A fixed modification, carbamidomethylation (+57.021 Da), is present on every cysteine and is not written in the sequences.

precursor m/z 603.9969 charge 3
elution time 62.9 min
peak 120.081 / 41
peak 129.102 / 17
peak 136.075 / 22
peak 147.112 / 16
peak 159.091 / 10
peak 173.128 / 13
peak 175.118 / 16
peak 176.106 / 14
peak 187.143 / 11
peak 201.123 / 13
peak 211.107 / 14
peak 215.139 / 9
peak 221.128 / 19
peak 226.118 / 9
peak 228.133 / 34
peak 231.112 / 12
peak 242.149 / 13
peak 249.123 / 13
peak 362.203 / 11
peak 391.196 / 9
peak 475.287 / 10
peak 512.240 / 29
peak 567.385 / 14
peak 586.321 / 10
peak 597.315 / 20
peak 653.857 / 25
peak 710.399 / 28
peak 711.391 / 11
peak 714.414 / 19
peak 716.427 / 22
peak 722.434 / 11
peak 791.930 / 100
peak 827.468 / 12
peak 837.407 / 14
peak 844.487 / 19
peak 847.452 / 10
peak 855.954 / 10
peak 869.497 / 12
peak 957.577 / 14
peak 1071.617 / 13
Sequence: VQYLLLSRPIDYSSR
Estimated probability: 99%
Other contenders: none close
Modified residues: none
Formula: C82H132N22O24
Error: -5.3 ppm
Protein match: Kinetochore-associated protein 1 (KNTC1, P50748)
Protein positions: 1849-1863
Observed mass: 1808.969 Da
Order not shown by the fragments: L6-R8, P9-D11, Y12-S14
Assignments: 136.075 [immonium Y] | 173.128 [int LS-CO] | 175.118 [y1+] | 201.123 [int LS] | 211.107 [b2-NH3+] | 228.133 [b2+] | 391.196 [b3+] | 512.240 [y4+] | 597.315 [y10++] | 653.857 [y11++] | 710.399 [y12++] | 791.930 [y13++] | 837.407 [y7+] | 847.452 [y14-NH3++] | 855.954 [y14++]

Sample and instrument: Taxonomy: Homo sapiens. Sample conditions: run type: fraction series; strain: HEK293; material: cells; dose: 1 mg peptide; fraction: 06. The protease here was trypsin. The fragments were produced by HCD.